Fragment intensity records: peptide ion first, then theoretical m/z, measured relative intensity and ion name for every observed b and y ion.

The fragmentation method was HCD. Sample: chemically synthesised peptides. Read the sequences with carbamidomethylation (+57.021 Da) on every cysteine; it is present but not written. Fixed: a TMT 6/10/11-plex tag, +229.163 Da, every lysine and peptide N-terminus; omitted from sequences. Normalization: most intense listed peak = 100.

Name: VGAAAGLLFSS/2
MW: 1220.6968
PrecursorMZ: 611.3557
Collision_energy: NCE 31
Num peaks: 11
193.082 14 y(2)
329.239 1 b(1)
340.150 6 y(3)
453.234 1 y(4)
457.297 2 b(3)
528.334 7 b(4)
599.371 7 b(5)
656.393 59 b(6)
769.477 100 b(7)
882.561 69 b(8)
1029.629 8 b(9)

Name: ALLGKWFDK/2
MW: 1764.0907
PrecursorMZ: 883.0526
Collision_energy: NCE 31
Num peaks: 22
301.207 15 b(1)
376.276 100 y(1)
414.291 18 b(2)
491.303 12 y(2)
527.375 25 b(3)
564.371 3 b(6)^2
584.397 2 b(4)
619.869 7 y(6)^2
637.905 3 b(7)^2
638.371 12 y(3)
676.411 7 y(7)^2
695.418 49 b(8)^2
732.953 11 y(8)^2
824.450 18 y(4)
941.655 15 b(5)
1127.734 9 b(6)
1181.708 4 y(5)
1238.730 26 y(6)
1274.802 6 b(7)
1351.814 15 y(7)
1389.829 75 b(8)
1464.898 7 y(8)

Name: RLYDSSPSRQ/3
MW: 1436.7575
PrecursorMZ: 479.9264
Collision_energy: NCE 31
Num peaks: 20
147.076 5 y(1)
193.639 6 b(1)^2
244.135 8 y(4)^2
250.181 1 b(2)^2
287.651 1 y(5)^2
303.178 1 y(2)
331.713 3 b(3)^2
386.271 1 b(1)
389.226 100 b(4)^2
390.210 5 y(3)
432.742 9 b(5)^2
476.258 36 b(6)^2
487.262 38 y(4)
524.785 2 b(7)^2
568.301 18 b(8)^2
574.294 13 y(5)
661.326 51 y(6)
776.353 6 y(7)
951.510 2 b(6)
1052.501 1 y(9)

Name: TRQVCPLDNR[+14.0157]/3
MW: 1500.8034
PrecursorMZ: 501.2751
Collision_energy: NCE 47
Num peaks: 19
189.135 67 y(1)
244.163 14 b(2)^2
303.178 100 y(2)
308.192 12 b(3)^2
314.674 2 y(5)^2
331.218 9 b(1)
357.727 7 b(4)^2
418.204 9 y(3)
437.742 15 b(5)^2
486.268 4 b(6)^2
487.319 20 b(2)
531.289 9 y(4)
542.810 3 b(7)^2
600.324 6 b(8)^2
615.378 2 b(3)
628.341 25 y(5)
714.446 3 b(4)
788.372 7 y(6)
887.440 3 y(7)

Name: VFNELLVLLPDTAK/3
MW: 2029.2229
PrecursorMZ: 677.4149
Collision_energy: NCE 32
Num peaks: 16
376.276 9 y(1)
380.724 23 y(5)^2
437.266 4 y(6)^2
447.313 7 y(2)
548.361 18 y(3)
663.387 7 y(4)
719.393 14 b(4)
760.440 100 y(5)
832.477 30 b(5)
873.524 9 y(6)
945.561 40 b(6)
986.608 5 y(7)
1044.629 27 b(7)
1085.677 1 y(8)
1157.713 14 b(8)
1270.797 5 b(9)

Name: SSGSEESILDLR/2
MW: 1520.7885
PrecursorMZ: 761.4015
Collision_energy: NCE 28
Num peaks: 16
175.119 7 y(1)
288.203 100 y(2)
317.202 4 b(1)
403.230 1 y(3)
404.234 2 b(2)
677.330 3 b(5)
716.430 3 y(6)
806.373 5 b(6)
845.473 2 y(7)
893.405 2 b(7)
1006.489 3 b(8)
1118.569 1 y(10)
1119.573 2 b(9)
1205.601 1 y(11)
1234.600 33 b(10)
1347.684 1 b(11)

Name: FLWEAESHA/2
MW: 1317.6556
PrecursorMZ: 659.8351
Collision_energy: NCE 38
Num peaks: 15
227.114 100 y(2)
314.146 38 y(3)
377.239 43 b(1)
443.188 6 y(4)
490.323 56 b(2)
514.226 8 y(5)
615.311 4 b(8)^2
643.268 3 y(6)
676.402 34 b(3)
805.445 58 b(4)
829.348 2 y(7)
876.482 36 b(5)
942.432 1 y(8)
1005.524 41 b(6)
1092.556 25 b(7)

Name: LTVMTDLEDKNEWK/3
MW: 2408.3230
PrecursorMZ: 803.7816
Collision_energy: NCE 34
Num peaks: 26
343.254 41 b(1)
376.276 32 y(1)
444.302 32 b(2)
543.370 27 b(3)
562.355 27 y(2)
581.853 100 y(5)^2
639.366 18 y(6)^2
674.411 18 b(4)
691.398 9 y(3)
703.888 9 y(7)^2
760.430 55 y(8)^2
775.459 9 b(5)
802.952 9 b(10)^2
805.441 14 y(4)
817.943 9 y(9)^2
859.974 9 b(11)^2
868.467 14 y(10)^2
890.485 45 b(6)
924.495 18 b(12)^2
933.987 18 y(11)^2
983.521 9 y(12)^2
1003.570 9 b(7)
1017.535 9 b(13)^2
1034.045 36 y(13)^2
1132.612 9 b(8)
1247.639 27 b(9)

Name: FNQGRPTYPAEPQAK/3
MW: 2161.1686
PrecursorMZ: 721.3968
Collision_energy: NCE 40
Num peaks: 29
336.716 12 y(4)^2
376.276 74 y(1)
377.239 14 b(1)
416.735 15 b(5)^2
447.313 47 y(2)
485.282 3 y(7)^2
491.282 15 b(2)
515.785 5 b(7)^2
575.371 18 y(3)
597.317 10 b(8)^2
619.340 20 b(3)
645.843 10 b(9)^2
672.424 100 y(4)
676.362 15 b(4)
681.362 15 b(10)^2
745.883 29 b(11)^2
772.425 5 y(12)^2
794.409 5 b(12)^2
801.467 8 y(5)
832.463 8 b(5)
858.439 9 b(13)^2
872.504 6 y(6)
893.476 6 y(14)^2
969.557 29 y(7)
1132.620 6 y(8)
1193.626 6 b(8)
1330.720 5 y(10)
1361.716 4 b(10)
1490.759 13 b(11)

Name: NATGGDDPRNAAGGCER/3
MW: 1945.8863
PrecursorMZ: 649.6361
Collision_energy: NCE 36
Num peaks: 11
175.119 3 y(1)
344.213 2 b(1)
415.250 2 b(2)
516.298 2 b(3)
544.257 100 y(10)^2
578.235 2 y(5)
649.272 2 y(6)
720.309 1 y(7)
745.368 4 b(6)
834.352 4 y(8)
860.395 38 b(7)

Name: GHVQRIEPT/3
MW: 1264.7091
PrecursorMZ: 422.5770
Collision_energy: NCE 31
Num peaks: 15
120.066 7 y(1)
212.629 12 b(2)^2
217.118 35 y(2)
262.163 2 b(3)^2
287.192 5 b(1)
326.192 2 b(4)^2
372.206 2 y(6)^2
404.243 21 b(5)^2
424.251 39 b(2)
460.785 8 b(6)^2
523.319 4 b(3)
525.306 100 b(7)^2
615.346 3 y(5)
743.405 14 y(6)
842.473 3 y(7)

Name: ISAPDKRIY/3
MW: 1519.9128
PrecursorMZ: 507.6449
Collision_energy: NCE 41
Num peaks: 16
182.081 12 y(1)
295.165 5 y(2)
343.254 36 b(1)
404.766 100 y(4)^2
430.286 51 b(2)
451.266 6 y(3)
501.323 67 b(3)
510.806 6 y(6)^2
535.834 16 b(6)^2
546.324 5 y(7)^2
589.840 18 y(8)^2
713.403 82 b(5)
808.524 11 y(4)
923.551 4 y(5)
1020.604 9 y(6)
1178.673 12 y(8)

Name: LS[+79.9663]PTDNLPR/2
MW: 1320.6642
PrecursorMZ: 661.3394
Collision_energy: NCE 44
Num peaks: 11
175.119 38 y(1)
272.172 55 y(2)
343.254 43 b(1)
385.256 14 y(3)
499.299 100 y(4)
510.253 3 b(2)
614.326 6 y(5)
715.373 3 y(6)
812.426 25 y(7)
823.380 2 b(5)
937.423 1 b(6)